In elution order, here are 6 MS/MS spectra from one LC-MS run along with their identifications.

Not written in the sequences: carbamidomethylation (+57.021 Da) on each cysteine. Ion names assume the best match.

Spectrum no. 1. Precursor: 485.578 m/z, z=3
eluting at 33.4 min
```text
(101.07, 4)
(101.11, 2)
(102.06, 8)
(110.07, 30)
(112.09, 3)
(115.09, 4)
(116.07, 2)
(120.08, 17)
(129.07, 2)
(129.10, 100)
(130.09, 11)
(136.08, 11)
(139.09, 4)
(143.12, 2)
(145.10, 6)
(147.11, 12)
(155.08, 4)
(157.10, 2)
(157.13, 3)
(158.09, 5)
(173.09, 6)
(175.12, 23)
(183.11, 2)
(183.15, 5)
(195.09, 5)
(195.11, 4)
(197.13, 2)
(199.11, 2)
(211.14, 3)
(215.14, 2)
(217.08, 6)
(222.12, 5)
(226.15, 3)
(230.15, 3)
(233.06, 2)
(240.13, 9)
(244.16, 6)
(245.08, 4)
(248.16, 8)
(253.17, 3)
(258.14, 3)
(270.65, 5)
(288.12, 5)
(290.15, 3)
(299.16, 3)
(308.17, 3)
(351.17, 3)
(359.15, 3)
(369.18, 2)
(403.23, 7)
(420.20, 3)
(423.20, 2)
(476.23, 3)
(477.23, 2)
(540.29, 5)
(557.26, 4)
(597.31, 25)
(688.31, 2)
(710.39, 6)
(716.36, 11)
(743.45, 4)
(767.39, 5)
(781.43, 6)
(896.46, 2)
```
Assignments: 175.12 [y1 +R]; 290.15 [y2 +D]; 403.23 [y3 +L]; 540.29 [y4 +H]; 270.65 [y4^2]; 597.31 [y5 +G]; 299.16 [y5^2]; 710.39 [y6 +I]; 781.43 [y7 +A]; 896.46 [y8 +D]; 258.14 [b2 +EK]; 158.09 [y1-17]; 240.13 [b2-18]; 369.18 [b3-18]; 102.06 [a1]; 230.15 [a2]; 288.12 [internal ATD]; 308.17 [internal IGH]; 359.15 [internal ATDA]; 423.20 [internal GHLD]; 101.11 [immonium K]; 110.07 [immonium H]; 112.09 [immonium R-17]
Putative peptide: EKEATDAIGHLDR
Estimated confidence: 99%
Other contenders: n/a
Species: Homo sapiens
Residues whose order the peaks leave open: E1-K2, E3-T5

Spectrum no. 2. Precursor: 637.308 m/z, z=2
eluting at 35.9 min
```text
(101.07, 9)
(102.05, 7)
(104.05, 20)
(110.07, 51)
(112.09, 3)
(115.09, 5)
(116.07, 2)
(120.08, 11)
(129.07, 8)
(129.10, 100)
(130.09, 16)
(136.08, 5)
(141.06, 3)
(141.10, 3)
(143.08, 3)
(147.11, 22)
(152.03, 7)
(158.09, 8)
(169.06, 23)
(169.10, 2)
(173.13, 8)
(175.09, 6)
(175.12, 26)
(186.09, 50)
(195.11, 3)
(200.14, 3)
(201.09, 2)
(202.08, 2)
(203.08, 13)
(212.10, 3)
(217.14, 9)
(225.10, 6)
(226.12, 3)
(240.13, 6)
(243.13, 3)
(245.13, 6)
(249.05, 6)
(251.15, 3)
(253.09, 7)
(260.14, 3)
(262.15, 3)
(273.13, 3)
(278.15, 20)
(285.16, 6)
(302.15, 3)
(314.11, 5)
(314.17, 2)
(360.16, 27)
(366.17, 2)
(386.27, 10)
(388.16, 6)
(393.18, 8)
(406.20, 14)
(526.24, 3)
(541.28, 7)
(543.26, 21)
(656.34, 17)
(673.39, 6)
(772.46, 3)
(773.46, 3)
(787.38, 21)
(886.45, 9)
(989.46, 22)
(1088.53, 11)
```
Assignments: 175.12 [y1 +R]; 262.15 [y2 +S]; 406.20 [y4 +SG]; 543.26 [y5 +H]; 656.34 [y6 +I]; 787.38 [y7 +M]; 886.45 [y8 +V]; 388.16 [b3 +QVC]; 158.09 [y1-17]; 526.24 [y5-17]; 101.07 [a1]; 200.14 [a2]; 104.05 [immonium M]; 110.07 [immonium H]; 112.09 [immonium R-17]
Putative peptide: QVCVMIHSGSR
Estimated confidence: 99%
Other contenders: n/a
Species: Homo sapiens
Residues whose order the peaks leave open: Q1-C3, S8-G9

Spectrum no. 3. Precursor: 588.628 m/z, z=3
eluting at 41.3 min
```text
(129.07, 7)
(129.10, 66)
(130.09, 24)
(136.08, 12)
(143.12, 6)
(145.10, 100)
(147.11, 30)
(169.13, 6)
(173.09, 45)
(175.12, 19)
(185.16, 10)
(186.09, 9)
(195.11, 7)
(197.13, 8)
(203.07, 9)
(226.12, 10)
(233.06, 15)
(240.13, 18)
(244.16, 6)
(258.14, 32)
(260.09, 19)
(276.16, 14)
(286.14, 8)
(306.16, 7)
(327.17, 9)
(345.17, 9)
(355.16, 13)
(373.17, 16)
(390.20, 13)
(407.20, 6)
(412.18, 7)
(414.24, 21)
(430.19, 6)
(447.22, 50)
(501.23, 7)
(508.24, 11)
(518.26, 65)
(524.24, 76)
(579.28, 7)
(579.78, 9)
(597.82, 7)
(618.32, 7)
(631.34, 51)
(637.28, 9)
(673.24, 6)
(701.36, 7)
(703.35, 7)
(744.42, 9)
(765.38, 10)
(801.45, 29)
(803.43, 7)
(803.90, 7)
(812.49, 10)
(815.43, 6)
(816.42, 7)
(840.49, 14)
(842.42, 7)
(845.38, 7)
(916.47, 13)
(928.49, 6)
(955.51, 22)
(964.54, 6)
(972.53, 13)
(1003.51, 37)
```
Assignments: 147.11 [y1 +K]; 276.16 [y2 +E]; 390.20 [y3 +N]; 447.22 [y4 +G]; 518.26 [y5 +A]; 631.34 [y6 +L]; 744.42 [y7 +L]; 801.45 [y8 +G]; 916.47 [y9 +D]; 1003.51 [y10 +S]; 129.10 [y1-18]; 130.09 [y1-17]; 258.14 [y2-18]; 373.17 [y3-17]; 430.19 [y4-17]; 501.23 [y5-17]; 579.78 [y12-17^2]; 260.09 [internal SDG]; 286.14 [internal DGL]; 136.08 [immonium Y]
Putative peptide: (ac)-GYGGVLTASDGLLAGNEK
Estimated confidence: 90%
Other contenders: n/a
Species: Homo sapiens
Residues whose order the peaks leave open: G1-A8

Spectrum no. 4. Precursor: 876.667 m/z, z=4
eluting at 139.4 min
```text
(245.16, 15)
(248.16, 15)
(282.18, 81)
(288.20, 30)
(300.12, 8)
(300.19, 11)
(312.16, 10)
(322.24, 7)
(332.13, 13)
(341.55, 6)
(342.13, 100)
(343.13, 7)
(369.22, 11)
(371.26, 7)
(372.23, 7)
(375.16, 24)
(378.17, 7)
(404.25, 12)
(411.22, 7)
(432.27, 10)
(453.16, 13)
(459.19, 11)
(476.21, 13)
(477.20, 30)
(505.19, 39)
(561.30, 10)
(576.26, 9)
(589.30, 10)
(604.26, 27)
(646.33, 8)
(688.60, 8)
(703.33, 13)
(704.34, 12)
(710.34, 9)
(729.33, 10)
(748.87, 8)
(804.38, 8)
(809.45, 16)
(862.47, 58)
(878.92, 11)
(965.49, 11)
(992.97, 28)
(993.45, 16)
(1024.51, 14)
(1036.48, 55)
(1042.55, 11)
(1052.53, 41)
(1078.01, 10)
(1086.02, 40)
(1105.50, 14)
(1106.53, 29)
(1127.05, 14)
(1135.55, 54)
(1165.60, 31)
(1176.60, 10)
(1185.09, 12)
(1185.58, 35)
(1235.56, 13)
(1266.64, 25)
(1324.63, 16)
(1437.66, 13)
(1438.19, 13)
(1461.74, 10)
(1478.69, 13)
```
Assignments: 432.27 [y3 +TRR]; 561.30 [y4 +E]; 862.47 [y7 +TSL]; 992.97 [y17^2]; 1036.48 [y18^2 +S]; 1086.02 [y19^2 +V]; 1135.55 [y20^2 +V]; 1185.09 [y21^2 +V]; 1266.64 [y22^2 +Y]; 1478.69 [y13-17]; 1127.05 [y20-17^2]; 342.13 [internal PED]; 378.17 [internal DYV]; 505.19 [internal PEDY]; 604.26 [internal PEDYV]; 703.33 [internal PEDYVV]
Putative peptide: (ac)-TVVCEPEDYVVVSTEMQSSESKDTSLETRR
Estimated confidence: 90%
Other contenders: n/a
Species: Homo sapiens
Residues whose order the peaks leave open: T1-D8, T14-D23, T24-L26, T28-R30

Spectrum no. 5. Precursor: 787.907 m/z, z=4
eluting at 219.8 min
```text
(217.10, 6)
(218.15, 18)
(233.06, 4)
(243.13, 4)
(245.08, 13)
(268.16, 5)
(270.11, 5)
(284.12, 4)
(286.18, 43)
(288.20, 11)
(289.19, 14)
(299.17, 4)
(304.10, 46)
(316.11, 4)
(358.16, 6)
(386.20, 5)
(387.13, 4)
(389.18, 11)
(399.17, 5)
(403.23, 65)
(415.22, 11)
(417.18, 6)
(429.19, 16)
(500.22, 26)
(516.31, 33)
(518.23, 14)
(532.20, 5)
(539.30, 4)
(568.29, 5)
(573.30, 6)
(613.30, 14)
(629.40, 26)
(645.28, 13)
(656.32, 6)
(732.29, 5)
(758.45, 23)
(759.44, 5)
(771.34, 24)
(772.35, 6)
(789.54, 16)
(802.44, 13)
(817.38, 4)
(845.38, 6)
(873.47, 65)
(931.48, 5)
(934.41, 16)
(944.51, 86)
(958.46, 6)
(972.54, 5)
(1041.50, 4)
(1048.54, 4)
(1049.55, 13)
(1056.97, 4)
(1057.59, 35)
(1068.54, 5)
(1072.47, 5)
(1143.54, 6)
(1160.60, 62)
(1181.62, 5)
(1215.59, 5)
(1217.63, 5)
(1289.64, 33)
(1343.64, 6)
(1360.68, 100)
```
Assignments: 218.15 [y2 +AK]; 289.19 [y3 +A]; 403.23 [y4 +N]; 516.31 [y5 +I]; 629.40 [y6 +L]; 873.47 [y8 +DE]; 944.51 [y9 +A]; 1057.59 [y10 +L]; 304.10 [b2 +(ac)-CT]; 386.20 [y4-17]; 243.13 [internal EL]; 245.08 [internal DE]; 268.16 [internal TIA-18]; 286.18 [internal TIA]; 299.17 [internal INA]; 316.11 [internal ADE]; 358.16 [internal DEL]; 415.22 [internal TIAE]
Putative peptide: (ac)-CTGAREAAFRNIKTIAECLADELINAAK
Estimated confidence: 90%
Other contenders: n/a
Species: Homo sapiens
Residues whose order the peaks leave open: C1-T2, G3-C18, D21-E22, A27-K28

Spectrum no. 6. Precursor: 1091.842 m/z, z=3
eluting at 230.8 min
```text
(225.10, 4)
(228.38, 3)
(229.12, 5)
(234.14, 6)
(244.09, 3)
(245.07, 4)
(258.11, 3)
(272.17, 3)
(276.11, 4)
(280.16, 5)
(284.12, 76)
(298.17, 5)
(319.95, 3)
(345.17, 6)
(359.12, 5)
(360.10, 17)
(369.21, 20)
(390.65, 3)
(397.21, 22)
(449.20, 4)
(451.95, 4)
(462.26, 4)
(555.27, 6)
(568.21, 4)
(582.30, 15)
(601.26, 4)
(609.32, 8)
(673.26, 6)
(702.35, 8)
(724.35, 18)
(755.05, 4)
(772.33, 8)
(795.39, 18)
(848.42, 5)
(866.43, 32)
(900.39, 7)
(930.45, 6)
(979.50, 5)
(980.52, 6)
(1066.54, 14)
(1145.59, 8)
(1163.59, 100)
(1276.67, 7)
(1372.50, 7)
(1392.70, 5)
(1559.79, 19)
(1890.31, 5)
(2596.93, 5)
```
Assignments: 234.14 [y2 +SK]; 462.26 [y4 +VE]; 609.32 [y5 +F]; 724.35 [y6 +D]; 795.39 [y7 +A]; 866.43 [y8 +A]; 979.50 [y9 +L]; 1066.54 [y10 +S]; 1163.59 [y11 +P]; 582.30 [y11^2]; 1276.67 [y12 +L]; 1559.79 [y15 +PAD]; 345.17 [y3-18]; 848.42 [y8-18]; 1145.59 [y11-18]; 225.10 [internal SH]; 229.12 [internal EV]; 244.09 [internal EN]; 245.07 [internal DE]; 258.11 [internal AAD]; 280.16 [internal LPS-18]; 284.12 [internal PAD]; 298.17 [internal LPS]; 359.12 [internal END]; 369.21 [internal PSLA]; 397.21 [internal PADL]; 555.27 [internal PSLAAD]
Putative peptide: (ac)-EKSHCIAEVENDEMPADLPSLAADFVESK
Estimated confidence: 90%
Other contenders: n/a
Species: Homo sapiens
Residues whose order the peaks leave open: E1-M14, P15-D17, V26-E27, S28-K29

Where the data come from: The biological material was derived from Homo sapiens. Recorded for this sample: material: colon mucosa biopsy; clinical group: rheumatoid arthritis, gastrointestinal healthy; method: label-free LC-MS/MS, Q Exactive Plus, positive DDA. Tandem mass spectra were obtained by HCD.